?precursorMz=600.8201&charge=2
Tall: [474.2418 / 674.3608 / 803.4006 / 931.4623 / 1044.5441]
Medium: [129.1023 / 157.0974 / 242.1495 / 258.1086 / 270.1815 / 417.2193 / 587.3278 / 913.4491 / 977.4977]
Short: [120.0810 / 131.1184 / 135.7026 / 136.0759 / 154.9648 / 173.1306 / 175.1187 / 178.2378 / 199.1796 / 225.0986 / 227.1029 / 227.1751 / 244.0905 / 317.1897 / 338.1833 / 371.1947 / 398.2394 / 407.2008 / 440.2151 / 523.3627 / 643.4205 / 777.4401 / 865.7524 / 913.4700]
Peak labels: y1 (175.1187), y4 (417.2193), y5 (474.2418), y6 (587.3278), y7 (674.3608), y8 (803.4006), y9 (931.4623), y10 (1044.5441), b1 (157.0974), b2 (270.1815), b3 (398.2394), y9-H2O (913.4491), a1 (129.1023), int(LQ) (242.1495), int(QE) (258.1086), int(LQE) (371.1947)
Likeliest peptide: [+43.0058]-ILQESLGGNAR - 85%
Mods: carbamylation on the N-terminus
Molecular formula: C49H85N17O18
Calculated monoisotopic mass: 1199.6258 Da
Intensity explained: 85%
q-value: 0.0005
Measured neutral mass: 1199.626 Da
Order not shown by the fragments: G8-A10

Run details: Species listed for the study: Spodoptera frugiperda and Trichoplusia ni. Conditions of this sample: strain: High Five; material: cells; extract: tryptic peptides, high pH reversed-phase prefractionated; method: MaxQuant Andromeda peak list, HCD FTMS. Digestion protease: trypsin. Fragments with a clear isotope pattern were recalculated as singly charged ions.